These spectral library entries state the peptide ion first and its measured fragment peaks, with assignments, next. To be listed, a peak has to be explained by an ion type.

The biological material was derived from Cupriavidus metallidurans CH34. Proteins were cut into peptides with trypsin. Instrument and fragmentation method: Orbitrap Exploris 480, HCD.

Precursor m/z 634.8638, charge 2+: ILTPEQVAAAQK
```text
(147.11,41) = y1
(199.18,100) = a2
(227.18,83) = b2
(258.14,12) = y2-NH3
(299.17,12) = internal QVA
(328.22,13) = b3
(346.21,17) = y3
(355.16,32) = internal PEQ
(358.21,19) = y7++
(417.24,15) = y4
(454.23,18) = internal PEQV
(471.26,30) = y9++
(488.28,33) = y5
(521.78,11) = y10++
(525.27,11) = internal PEQVA
(587.35,20) = y6
(596.31,13) = internal PEQVAA
(698.40,14) = y7-NH3
(844.45,19) = y8
(941.50,73) = y9
(1042.55,26) = y10
```
How sure: very high, 99%

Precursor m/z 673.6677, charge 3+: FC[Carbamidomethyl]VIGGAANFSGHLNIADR
```text
(158.09,15) = y1-NH3
(175.12,100) = y1
(181.10,29) = y3++
(186.09,19) = internal GGA
(257.12,16) = internal AAN
(280.11,31) = a2
(308.11,100) = b2
(361.18,25) = y3
(407.18,21) = b3
(588.31,31) = y5
(701.39,26) = y6
(750.37,43) = y15++
(838.47,27) = y7
(895.48,26) = y8
(982.51,67) = y9
(1129.58,22) = y10
(1243.64,26) = y11
```
How sure: very high, 99%